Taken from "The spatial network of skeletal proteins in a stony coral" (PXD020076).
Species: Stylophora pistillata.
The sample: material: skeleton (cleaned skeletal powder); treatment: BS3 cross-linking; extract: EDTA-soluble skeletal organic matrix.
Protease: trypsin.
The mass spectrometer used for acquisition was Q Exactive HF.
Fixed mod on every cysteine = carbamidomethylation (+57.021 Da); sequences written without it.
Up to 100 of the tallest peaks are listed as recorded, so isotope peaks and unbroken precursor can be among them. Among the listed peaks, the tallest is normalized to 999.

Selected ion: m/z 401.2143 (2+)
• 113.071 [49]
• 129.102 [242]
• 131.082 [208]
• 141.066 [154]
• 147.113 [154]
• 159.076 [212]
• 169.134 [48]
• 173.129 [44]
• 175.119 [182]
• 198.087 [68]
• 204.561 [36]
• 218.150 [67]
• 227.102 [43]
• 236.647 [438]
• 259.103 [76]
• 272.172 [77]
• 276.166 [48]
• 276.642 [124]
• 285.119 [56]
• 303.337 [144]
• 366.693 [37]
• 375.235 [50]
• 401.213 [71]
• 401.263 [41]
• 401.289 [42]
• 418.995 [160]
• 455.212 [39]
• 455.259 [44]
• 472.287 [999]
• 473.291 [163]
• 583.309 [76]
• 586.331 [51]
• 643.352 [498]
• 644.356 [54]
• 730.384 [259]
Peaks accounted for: y1 (175.119), y2 (276.166), y3 (375.235), y4 (472.287), y4^2 (236.647), y5 (586.331), y6 (643.352), y7 (730.384), b2 (159.076), y4-17 (455.259), b2-18 (141.066), b3-18 (198.087), a2 (131.082), precursor^2 (401.213), SGN internal (259.103), y4 isotope (473.291), y6 isotope (644.356)
Candidates, best first:
#1 ASGNPVTR (prob. 99%)
Modifications: none
Theoretical neutral mass: 800.4141 Da
Error: -0.0 ppm
Intensity explained: 71%
Cleavages seen: 7 of 7
Observed mass: 800.414 Da
Order not fixed by the main ion series: none